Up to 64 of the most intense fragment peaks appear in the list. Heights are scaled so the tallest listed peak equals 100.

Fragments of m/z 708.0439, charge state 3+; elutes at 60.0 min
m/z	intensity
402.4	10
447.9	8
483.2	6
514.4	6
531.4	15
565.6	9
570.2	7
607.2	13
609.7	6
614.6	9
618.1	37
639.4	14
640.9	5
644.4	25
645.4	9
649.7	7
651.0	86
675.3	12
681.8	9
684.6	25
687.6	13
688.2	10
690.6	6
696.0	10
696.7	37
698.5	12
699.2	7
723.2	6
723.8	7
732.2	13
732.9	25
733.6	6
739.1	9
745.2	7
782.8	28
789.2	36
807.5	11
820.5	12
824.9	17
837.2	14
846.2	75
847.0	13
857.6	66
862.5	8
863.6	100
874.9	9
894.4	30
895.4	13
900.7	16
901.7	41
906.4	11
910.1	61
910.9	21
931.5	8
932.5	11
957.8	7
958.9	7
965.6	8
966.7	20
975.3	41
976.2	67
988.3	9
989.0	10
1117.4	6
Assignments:
| m/z | ion |
|---|---|
| 402.4 | y3 |
| 447.9 | y7 2+ |
| 531.4 | y4 |
| 607.2 | y15 3+ |
| 618.1 | y10 2+ |
| 644.4 | y5 |
| 645.4 | y5 13C |
| 651.0 | y16 3+ |
| 675.3 | y11 2+ |
| 684.6 | y17 3+ |
| 789.2 | y13 2+ |
| 807.5 | y6 |
| 846.2 | y14 2+ |
| 894.4 | y7 |
| 895.4 | y7 13C |
| 910.1 | y15 2+ |
| 965.6 | y8 |
Matches:
  ATMQNLNDRLASYLEKVR, firm
Modifications: none | Calculated mass: 2121.1001 Da | Precursor mass error: +4.6 ppm | Explained intensity: 38% | Backbone bonds with an ion: 13 of 17 | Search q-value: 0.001 | Species: Homo sapiens | Observed mass: 2121.110 Da | Order not shown by the fragments: L6-N7, R9-L10, K16-R18

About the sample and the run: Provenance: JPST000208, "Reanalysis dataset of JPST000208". The sample originates from Homo sapiens. Sample details: material: cultured cells; health: colorectal cancer; mixed cell lines: SW480 (non-metastatic) and SW620 (metastatic). Digested with trypsin. Spectrometer: LTQ Orbitrap Velos. Fragment m/z values are accurate only to about 0.5.